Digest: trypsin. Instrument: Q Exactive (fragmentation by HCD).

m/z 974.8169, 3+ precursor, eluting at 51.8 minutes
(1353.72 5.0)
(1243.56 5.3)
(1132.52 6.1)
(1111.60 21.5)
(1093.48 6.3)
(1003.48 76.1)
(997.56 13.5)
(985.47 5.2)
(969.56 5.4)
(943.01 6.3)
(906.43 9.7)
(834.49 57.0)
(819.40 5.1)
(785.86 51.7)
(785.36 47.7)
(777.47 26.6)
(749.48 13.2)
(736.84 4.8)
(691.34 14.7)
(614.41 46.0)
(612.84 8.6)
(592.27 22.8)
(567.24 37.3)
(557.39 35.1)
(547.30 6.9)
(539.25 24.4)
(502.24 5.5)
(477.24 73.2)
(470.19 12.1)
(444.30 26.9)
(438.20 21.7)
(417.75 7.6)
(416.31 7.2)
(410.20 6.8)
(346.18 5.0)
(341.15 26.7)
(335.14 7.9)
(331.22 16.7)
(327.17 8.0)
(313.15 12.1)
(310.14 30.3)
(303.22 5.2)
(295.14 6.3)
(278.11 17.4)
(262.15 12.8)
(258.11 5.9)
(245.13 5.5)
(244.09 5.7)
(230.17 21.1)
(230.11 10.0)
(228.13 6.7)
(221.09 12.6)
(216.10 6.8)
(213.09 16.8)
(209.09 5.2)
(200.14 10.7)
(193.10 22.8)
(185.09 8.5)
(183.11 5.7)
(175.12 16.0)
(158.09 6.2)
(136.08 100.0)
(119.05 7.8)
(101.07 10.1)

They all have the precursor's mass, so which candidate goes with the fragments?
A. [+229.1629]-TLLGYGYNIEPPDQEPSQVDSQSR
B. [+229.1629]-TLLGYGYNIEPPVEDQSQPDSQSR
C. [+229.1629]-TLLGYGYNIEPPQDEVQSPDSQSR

Option A, [+229.1629]-TLLGYGYNIEPPDQEPSQVDSQSR.

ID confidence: 99%
Assigned peaks: {"y1": 175.12, "y2": 262.15, "y4": 477.24, "y5": 592.27, "y6": 691.34, "y6^2+": 346.18, "y7": 819.40, "y7^2+": 410.20, "y8": 906.43, "y9": 1003.48, "y9^2+": 502.24, "y10": 1132.52, "y13^2+": 736.84, "y14^2+": 785.36, "b1": 331.22, "b2": 444.30, "b3": 557.39, "b4": 614.41, "b5": 777.47, "b6": 834.49, "b7": 997.56, "b8": 1111.60, "b10": 1353.72, "y1-NH3": 158.09, "y2-NH3": 245.13, "y9-H2O": 985.47, "y11-NH3": 1243.56, "a1": 303.22, "a2": 416.31, "a5": 749.48, "a7": 969.56, "PS internal": 185.09, "GY-CO internal": 193.10, "NI-CO internal": 200.14, "PD internal": 213.09, "SQ internal": 216.10, "GY internal": 221.09, "NI internal": 228.13, "QE-CO internal": 230.11, "DQ internal": 244.09, "QE internal": 258.11, "YN internal": 278.11, "PSQ-H2O internal": 295.14, "PPD internal": 310.14, "PSQ internal": 313.15, "GYN internal": 335.14, "PDQ internal": 341.15, "PPDQ internal": 438.20, "PDQE internal": 470.19, "PPDQE internal": 567.24, "imm. Q": 101.07, "imm. Y": 136.08, "intact tag": 230.17, "y14^2+ isotope": 785.86}